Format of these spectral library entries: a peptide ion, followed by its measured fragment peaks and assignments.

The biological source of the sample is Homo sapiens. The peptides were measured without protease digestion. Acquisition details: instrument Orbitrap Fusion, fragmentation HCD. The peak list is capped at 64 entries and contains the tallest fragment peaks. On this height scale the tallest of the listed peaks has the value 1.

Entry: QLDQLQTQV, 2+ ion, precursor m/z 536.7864
    {"mz": 84.05, "i": 0.63} imm. Q-NH3
    {"mz": 84.08, "i": 0.13}
    {"mz": 86.09, "i": 0.10}
    {"mz": 86.10, "i": 1.00} imm. L/I
    {"mz": 101.07, "i": 0.54} a1
    {"mz": 118.09, "i": 0.32} y1
    {"mz": 119.08, "i": 0.15}
    {"mz": 129.07, "i": 0.13}
    {"mz": 129.10, "i": 0.16}
    {"mz": 133.06, "i": 0.11}
    {"mz": 136.08, "i": 0.11}
    {"mz": 167.06, "i": 0.29}
    {"mz": 169.10, "i": 0.10}
    {"mz": 173.13, "i": 0.11}
    {"mz": 183.11, "i": 0.16}
    {"mz": 187.11, "i": 0.13}
    {"mz": 196.15, "i": 0.14}
    {"mz": 197.13, "i": 0.33}
    {"mz": 199.18, "i": 0.18}
    {"mz": 212.11, "i": 0.25} int. QT-H2O
    {"mz": 214.16, "i": 0.15} a2
    {"mz": 225.13, "i": 0.16} b2-NH3
    {"mz": 228.14, "i": 0.30} y2-H2O
    {"mz": 229.12, "i": 0.34} y2-NH3
    {"mz": 230.12, "i": 0.44} int. QT
    {"mz": 240.14, "i": 0.17}
    {"mz": 242.15, "i": 0.16} b2
    {"mz": 244.10, "i": 0.29} int. DQ
    {"mz": 246.15, "i": 0.25} y2
    {"mz": 299.07, "i": 0.94}
    {"mz": 330.17, "i": 0.17} y3-NH3
    {"mz": 339.17, "i": 0.14} b3-H2O
    {"mz": 340.15, "i": 0.14} b3-NH3
    {"mz": 344.98, "i": 0.13}
    {"mz": 347.20, "i": 0.42} y3
    {"mz": 357.18, "i": 0.32} b3
    {"mz": 359.03, "i": 0.10}
    {"mz": 405.22, "i": 0.27}
    {"mz": 414.22, "i": 0.14}
    {"mz": 415.04, "i": 0.13}
    {"mz": 416.04, "i": 0.13}
    {"mz": 422.74, "i": 0.14}
    {"mz": 424.26, "i": 0.19}
    {"mz": 467.23, "i": 0.27} b4-H2O
    {"mz": 468.22, "i": 0.18} b4-NH3
    {"mz": 469.25, "i": 0.32}
    {"mz": 478.25, "i": 0.18}
    {"mz": 485.24, "i": 0.34} b4
    {"mz": 503.11, "i": 0.19}
    {"mz": 504.11, "i": 0.21}
    {"mz": 519.15, "i": 0.12}
    {"mz": 519.28, "i": 0.25}
    {"mz": 520.15, "i": 0.23}
    {"mz": 527.79, "i": 0.45} parent-H2O(2+)
    {"mz": 580.32, "i": 0.21} b5-H2O
    {"mz": 581.30, "i": 0.18} b5-NH3
    {"mz": 598.33, "i": 0.33} b5
    {"mz": 708.38, "i": 0.15} b6-H2O
    {"mz": 709.36, "i": 0.14} b6-NH3
    {"mz": 726.39, "i": 0.80} b6
    {"mz": 809.42, "i": 0.10} b7-H2O
    {"mz": 827.44, "i": 0.25} b7
    {"mz": 845.45, "i": 0.15}
    {"mz": 955.50, "i": 0.16} b8
Est. probability: 0.99